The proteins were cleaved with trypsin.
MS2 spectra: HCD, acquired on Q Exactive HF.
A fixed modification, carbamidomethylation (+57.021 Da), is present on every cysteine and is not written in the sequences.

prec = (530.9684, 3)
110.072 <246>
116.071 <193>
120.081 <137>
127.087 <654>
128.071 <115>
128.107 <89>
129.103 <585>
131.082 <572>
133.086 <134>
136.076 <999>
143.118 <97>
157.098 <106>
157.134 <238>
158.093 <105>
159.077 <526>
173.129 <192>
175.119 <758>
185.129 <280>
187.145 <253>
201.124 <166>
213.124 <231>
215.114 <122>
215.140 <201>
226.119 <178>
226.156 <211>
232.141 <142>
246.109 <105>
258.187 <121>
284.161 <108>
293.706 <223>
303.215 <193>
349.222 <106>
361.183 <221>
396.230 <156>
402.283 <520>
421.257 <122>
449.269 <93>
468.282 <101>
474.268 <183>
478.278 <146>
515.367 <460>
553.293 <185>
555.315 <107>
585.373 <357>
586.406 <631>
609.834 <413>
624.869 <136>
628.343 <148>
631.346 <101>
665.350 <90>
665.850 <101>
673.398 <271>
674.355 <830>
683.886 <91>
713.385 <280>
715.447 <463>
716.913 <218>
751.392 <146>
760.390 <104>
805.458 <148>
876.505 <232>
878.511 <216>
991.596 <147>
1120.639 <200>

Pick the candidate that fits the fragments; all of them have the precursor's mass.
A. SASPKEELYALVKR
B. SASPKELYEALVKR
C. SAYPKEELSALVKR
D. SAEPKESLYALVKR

Result: B, SASPKELYEALVKR.

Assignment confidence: confident
Annotated peaks:
131.082,a2+
136.076,Y immonium
157.134,int. AL-CO
158.093,y1-NH3+
159.077,b2+
175.119,y1+
185.129,int. AL
226.156,int. PK
246.109,b3+
258.187,y4++
293.706,y5++
303.215,y2+
349.222,y6-H2O++
402.283,y3+
449.269,y11+++
468.282,int. PKEL
478.278,y12+++
515.367,y4+
586.406,y5+
624.869,y10++
631.346,int. PKELY
673.398,y11++
713.385,b7+
715.447,y6+
716.913,y12++
760.390,int. PKELYE
878.511,y7+
991.596,y8+
1120.639,y9+